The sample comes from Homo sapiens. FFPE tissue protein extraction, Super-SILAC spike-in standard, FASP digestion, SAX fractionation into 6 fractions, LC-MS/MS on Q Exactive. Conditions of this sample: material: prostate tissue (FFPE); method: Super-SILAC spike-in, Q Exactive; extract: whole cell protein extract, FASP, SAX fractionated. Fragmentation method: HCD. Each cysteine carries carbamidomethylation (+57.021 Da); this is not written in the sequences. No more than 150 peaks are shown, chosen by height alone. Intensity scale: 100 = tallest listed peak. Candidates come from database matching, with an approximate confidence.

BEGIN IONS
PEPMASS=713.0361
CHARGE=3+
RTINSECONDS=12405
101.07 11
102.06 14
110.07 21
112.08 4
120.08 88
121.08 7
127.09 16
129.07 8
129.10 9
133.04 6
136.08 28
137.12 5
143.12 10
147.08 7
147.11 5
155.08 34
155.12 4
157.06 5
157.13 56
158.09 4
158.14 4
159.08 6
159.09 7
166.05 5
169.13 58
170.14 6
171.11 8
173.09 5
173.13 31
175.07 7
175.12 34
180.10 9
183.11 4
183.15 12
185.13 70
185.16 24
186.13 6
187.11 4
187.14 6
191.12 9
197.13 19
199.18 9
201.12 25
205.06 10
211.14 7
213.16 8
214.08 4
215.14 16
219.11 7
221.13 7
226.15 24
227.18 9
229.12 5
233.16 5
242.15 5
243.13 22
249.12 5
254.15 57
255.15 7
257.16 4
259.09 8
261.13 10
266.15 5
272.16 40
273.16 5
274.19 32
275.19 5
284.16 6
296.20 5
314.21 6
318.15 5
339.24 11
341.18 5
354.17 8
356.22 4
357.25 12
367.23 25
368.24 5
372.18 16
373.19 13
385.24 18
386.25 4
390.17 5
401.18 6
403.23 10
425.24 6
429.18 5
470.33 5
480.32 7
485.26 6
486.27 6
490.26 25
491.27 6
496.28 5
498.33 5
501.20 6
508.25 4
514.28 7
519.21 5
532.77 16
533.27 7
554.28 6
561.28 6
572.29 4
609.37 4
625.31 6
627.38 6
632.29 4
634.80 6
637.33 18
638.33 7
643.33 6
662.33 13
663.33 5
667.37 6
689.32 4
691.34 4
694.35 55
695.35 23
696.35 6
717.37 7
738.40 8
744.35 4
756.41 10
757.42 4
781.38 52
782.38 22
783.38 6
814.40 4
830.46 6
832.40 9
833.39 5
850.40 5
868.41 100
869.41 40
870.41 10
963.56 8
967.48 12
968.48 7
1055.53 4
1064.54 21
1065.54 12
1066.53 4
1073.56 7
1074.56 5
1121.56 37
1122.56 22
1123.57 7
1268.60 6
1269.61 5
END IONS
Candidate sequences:
* LASILEELM[+15.9949]GPVSSGFSEVR	0.99
Mods: oxidation on M9
Molecular formula: C93H153N23O32S
Mass error: +4.3 ppm
Matched intensity: 78%
Bond coverage: 18 of 19
Precursor neutral mass: 2136.086 Da
Peak annotations: 868.41: y8, 120.08: imm. F, 185.13: b2, 169.13: internal-PV-CO, 254.15: b3-H2O, 157.13: a2, 694.35: y6, 781.38: y7, 272.16: b3, 869.41: y8 isotope, 1121.56: y11, 175.12: y1, 155.08: internal-GP, 274.19: y2, 173.13: internal-SI-CO, 490.26: y4, 201.12: internal-SI, 367.23: b4-H2O, 695.35: y6 isotope, 243.13: internal-LE, 782.38: y7 isotope, 1122.56: y11 isotope, 1064.54: y10, 197.13: internal-PV, 637.33: y5, 385.24: b4, 215.14: internal-LE-CO, 372.18: internal-LEE, 532.77: y10++, 127.09: internal-GP-CO, 102.06: imm. E, 967.48: y9, 357.25: a4, 1065.54: y10 isotope, 870.41: y8 2nd isotope, 261.13: internal-LM[+15.9949], 403.23: y3, 205.06: internal-M[+15.9949]G, 756.41: b7, 227.18: internal-IL, 199.18: internal-IL-CO, 354.17: internal-LEE-H2O, 738.40: b7-H2O, 259.09: internal-EE, 121.08: imm. F isotope, 1073.56: b10, 533.27: y10++ isotope, 255.15: b3-H2O isotope, 638.33: y5 isotope, 1123.57: y11 2nd isotope, 175.07: internal-SS, 147.08: internal-SS-CO, 480.32: b5-H2O, 968.48: y9 isotope, 170.14: internal-PV-CO isotope, 314.21: internal-SIL, 783.38: y7 2nd isotope, 1268.60: y12, 284.16: internal-PVS, 561.28: y11++, 627.38: b6, 186.13: b2 isotope, 491.27: y4 isotope, 634.80: y12++, 159.08: internal-AS, 485.26: internal-ILEE, 401.18: internal-M[+15.9949]GPV, 696.35: y6 2nd isotope, 273.16: b3 isotope, 1074.56: b10 isotope, 850.40: y8-H2O, 318.15: internal-LM[+15.9949]G, 390.17: internal-ELM[+15.9949], 519.21: internal-EELM[+15.9949], 470.33: a5, 296.20: internal-SIL-H2O, 229.12: internal-EV, 368.24: b4-H2O isotope, 498.33: b5, 275.19: y2 isotope, 341.18: internal-GPVS, 157.06: internal-SS-H2O, 1269.61: y12 isotope, 266.15: internal-PVS-H2O, 386.25: b4 isotope, 158.09: y1-NH3, 257.16: y2-NH3, 183.11: internal-SI-H2O, 609.37: b6-H2O, 158.14: a2 isotope, 356.22: internal-ILE, 691.34: y13++, 757.42: b7 isotope, 187.11: internal-VS, 1066.53: y10 2nd isotope